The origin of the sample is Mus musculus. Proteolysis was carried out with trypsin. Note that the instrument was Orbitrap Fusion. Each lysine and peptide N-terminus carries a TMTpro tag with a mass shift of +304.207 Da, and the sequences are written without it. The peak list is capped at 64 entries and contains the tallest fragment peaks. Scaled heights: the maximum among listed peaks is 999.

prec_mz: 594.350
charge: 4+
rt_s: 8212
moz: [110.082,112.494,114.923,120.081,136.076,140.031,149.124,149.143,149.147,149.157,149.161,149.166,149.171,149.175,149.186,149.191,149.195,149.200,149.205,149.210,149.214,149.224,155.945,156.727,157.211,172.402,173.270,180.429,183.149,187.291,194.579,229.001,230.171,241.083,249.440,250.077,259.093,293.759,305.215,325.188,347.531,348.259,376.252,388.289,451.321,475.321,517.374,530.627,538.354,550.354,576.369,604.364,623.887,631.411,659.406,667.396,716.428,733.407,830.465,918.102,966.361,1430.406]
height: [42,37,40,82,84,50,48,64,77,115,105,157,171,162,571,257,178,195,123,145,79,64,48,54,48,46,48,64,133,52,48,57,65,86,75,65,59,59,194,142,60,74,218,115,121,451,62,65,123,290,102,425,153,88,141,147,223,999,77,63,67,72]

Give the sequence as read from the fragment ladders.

A neutral mass of 2373.371 Da follows from the precursor at m/z 594.350 with charge 4+.

In the y series, reading runs from the C-terminus and begins at water plus a proton (19.018):
y1 451.321: +432.303 = K(+304.21)
y2 538.354: +87.033 = S
y3 667.396: +129.042 = E
From the last y ion to the whole peptide (MH+): 1706.98 = an open gap

b ladder, starting at 1.007 for a proton, read from the N-terminus:
b1 376.252: +375.245 = A with the terminal +304.21
b2 475.321: +99.069 = V
b3 604.364: +129.043 = E
b4 733.407: +129.043 = E
b5 830.465: +97.058 = P

Joining the ladders at b 830.465 and y 667.396: 877.52 = an open gap

Combined: AVEEP<gap 877.52>ESK. These steps give only the mass of each gap.

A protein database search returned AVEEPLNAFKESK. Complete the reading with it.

LNAFK[+304.2071] weighs 877.535, for the gap of 877.52.
Its calculated mass is 2373.373 Da, and the precursor gives 2373.371.

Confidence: 99%
Explained peaks: [(120.081, "imm. F"), (241.083, "int. EE-H2O"), (259.093, "int. EE"), (305.215, "cleaved tag"), (325.188, "int. PLN"), (348.259, "a1"), (376.252, "b1"), (451.321, "y1"), (475.321, "b2"), (538.354, "y2"), (550.354, "y4++"), (576.369, "a3"), (604.364, "b3"), (623.887, "y5++"), (659.406, "y6++"), (667.396, "y3"), (716.428, "y7++"), (733.407, "b4"), (830.465, "b5")]